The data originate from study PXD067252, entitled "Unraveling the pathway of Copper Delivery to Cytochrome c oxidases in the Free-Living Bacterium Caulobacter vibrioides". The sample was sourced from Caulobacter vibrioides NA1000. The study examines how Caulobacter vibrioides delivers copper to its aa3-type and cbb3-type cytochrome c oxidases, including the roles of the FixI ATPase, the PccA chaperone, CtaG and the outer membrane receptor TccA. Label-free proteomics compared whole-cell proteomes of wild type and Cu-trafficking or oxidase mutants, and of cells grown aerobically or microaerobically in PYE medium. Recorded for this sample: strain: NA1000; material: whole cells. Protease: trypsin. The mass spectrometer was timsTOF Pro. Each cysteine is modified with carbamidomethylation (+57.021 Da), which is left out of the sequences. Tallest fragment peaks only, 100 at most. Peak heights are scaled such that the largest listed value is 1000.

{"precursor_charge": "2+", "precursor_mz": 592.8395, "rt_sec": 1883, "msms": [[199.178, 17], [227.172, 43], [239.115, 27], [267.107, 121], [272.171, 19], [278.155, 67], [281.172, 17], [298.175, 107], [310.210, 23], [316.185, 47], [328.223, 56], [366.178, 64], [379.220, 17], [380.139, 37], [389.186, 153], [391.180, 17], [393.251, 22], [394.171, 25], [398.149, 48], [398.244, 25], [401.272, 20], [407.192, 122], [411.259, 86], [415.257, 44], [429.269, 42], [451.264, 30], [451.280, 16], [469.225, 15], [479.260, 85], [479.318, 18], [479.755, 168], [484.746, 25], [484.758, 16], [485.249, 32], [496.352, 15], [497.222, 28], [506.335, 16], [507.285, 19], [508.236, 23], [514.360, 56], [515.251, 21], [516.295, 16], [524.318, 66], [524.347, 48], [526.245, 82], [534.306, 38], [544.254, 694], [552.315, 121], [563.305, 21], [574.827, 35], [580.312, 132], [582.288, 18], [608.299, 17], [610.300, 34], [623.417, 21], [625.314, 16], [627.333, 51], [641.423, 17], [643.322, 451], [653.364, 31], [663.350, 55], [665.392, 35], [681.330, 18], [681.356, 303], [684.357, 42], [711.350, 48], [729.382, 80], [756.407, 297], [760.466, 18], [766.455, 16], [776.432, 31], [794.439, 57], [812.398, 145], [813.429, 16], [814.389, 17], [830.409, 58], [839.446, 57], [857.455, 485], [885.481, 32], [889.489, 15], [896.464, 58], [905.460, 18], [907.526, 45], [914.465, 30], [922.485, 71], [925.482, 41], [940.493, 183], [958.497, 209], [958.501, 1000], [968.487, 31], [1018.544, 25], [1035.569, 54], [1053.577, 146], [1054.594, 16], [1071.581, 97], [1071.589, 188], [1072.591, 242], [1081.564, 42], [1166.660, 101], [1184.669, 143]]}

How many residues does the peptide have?
It contains 10 residues.

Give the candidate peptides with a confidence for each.
ILTTLVHEMK [99%]

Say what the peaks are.
199.18 is a2, 239.12 is internal HE-CO, 267.11 is internal HE, 278.16 is y2, 298.18 is internal LTT-H2O, 310.21 is b3-H2O, 316.19 is internal LTT, 328.22 is b3, 366.18 is internal VHE, 380.14 is internal HEM-H2O, 389.19 is y3-H2O, 398.15 is internal HEM, 407.19 is y3, 411.26 is b4-H2O, 415.26 is internal TTLV, 429.27 is b4, 451.26 is internal TLVH, 479.26 is internal LVHE, 479.76 is y8^2, 524.35 is b5-H2O, 526.25 is y4-H2O, 544.25 is y4, 623.42 is b6-H2O, 625.31 is y5-H2O, 641.42 is b6, 643.32 is y5, 756.41 is y6, 760.47 is b7-H2O, 839.45 is y7-H2O, 857.46 is y7, 907.53 is b8, 940.49 is y8-H2O, 958.50 is y8, 1053.58 is y9-H2O, 1071.59 is y9, 1072.59 is y9 13C, 1184.67 is parent